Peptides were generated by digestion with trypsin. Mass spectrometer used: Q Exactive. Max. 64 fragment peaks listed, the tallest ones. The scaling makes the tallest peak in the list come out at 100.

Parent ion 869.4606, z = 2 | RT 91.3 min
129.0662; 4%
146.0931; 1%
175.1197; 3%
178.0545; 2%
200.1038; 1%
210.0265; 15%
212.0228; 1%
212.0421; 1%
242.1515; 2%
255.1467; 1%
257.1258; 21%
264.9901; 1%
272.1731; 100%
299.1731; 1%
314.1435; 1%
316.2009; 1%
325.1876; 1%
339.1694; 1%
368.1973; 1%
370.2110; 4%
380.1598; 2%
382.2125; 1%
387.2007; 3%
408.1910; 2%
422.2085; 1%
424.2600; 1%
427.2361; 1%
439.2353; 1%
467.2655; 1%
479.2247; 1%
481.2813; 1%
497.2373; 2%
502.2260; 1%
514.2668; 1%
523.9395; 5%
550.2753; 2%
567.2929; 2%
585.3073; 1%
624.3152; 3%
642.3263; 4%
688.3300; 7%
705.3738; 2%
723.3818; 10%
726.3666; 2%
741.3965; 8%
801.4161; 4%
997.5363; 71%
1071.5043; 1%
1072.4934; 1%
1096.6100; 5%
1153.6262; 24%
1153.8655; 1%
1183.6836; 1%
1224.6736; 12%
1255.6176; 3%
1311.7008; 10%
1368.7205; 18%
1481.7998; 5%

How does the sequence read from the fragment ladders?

Precursor m/z 869.4606, charge 2+, neutral mass 1736.907 Da.

Beginning at water plus a proton (19.018), read the y ions from the C-terminus:
y1 175.1197: +156.1019 = R
y2 272.1731: +97.0534 = P
y3 387.2007: +115.0276 = D
y4 502.2260: +115.0253 = D
y6 688.3300: +186.1040 = a gap that could be S + V
y7 801.4161: +113.0861 = L/I
y9 997.5363: +196.1202 = a gap that could be P + V
y10 1096.6100: +99.0737 = V
y11 1153.6262: +57.0162 = G
y12 1224.6736: +71.0474 = A
y13 1311.7008: +87.0272 = S
y14 1368.7205: +57.0197 = G
y15 1481.7998: +113.0793 = L/I
Going from the last y ion to the whole peptide (MH+): 256.11 = a mass that would fit Q + Q

b series, N-terminal residue first, counted from a proton (1.007):
b? 129.0662: +128.0589 = a gap that could be Q, or A + G
b? 257.1258: +128.0596 = Q
b? 370.2110: +113.0852 = L/I
b? 427.2361: +57.0251 = G
b? 514.2668: +87.0307 = S
b? 585.3073: +71.0405 = A
b? 642.3263: +57.0190 = G
b? 741.3965: +99.0702 = V

What the steps support is <128.0589>QLGSAGV<196.1202>L<186.1040>DDPR; they leave the rest open. L is written for L/I.

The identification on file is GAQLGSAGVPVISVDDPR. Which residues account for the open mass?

128.0589 Da is GA, whose residues add up to 128.059.
196.1202 Da is PV, whose residues add up to 196.121.
186.1040 Da is SV, whose residues add up to 186.100.
Its calculated mass is 1736.906 Da, and the precursor gives 1736.907.

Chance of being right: 0.99
Explained peaks: 175.1197: y1 | 272.1731: y2 | 387.2007: y3 | 502.2260: y4 | 688.3300: y6 | 801.4161: y7 | 997.5363: y9 | 1096.6100: y10 | 1153.6262: y11 | 1224.6736: y12 | 1311.7008: y13 | 1368.7205: y14 | 1481.7998: y15 | 129.0662: b2 | 257.1258: b3 | 370.2110: b4 | 427.2361: b5 | 514.2668: b6 | 585.3073: b7 | 642.3263: b8 | 741.3965: b9 | 255.1467: y2-NH3 | 497.2373: b6-NH3 | 567.2929: b7-H2O | 624.3152: b8-H2O | 723.3818: b9-H2O | 200.1038: int. AQ | 242.1515: int. QL | 299.1731: int. QLG | 325.1876: int. AGVP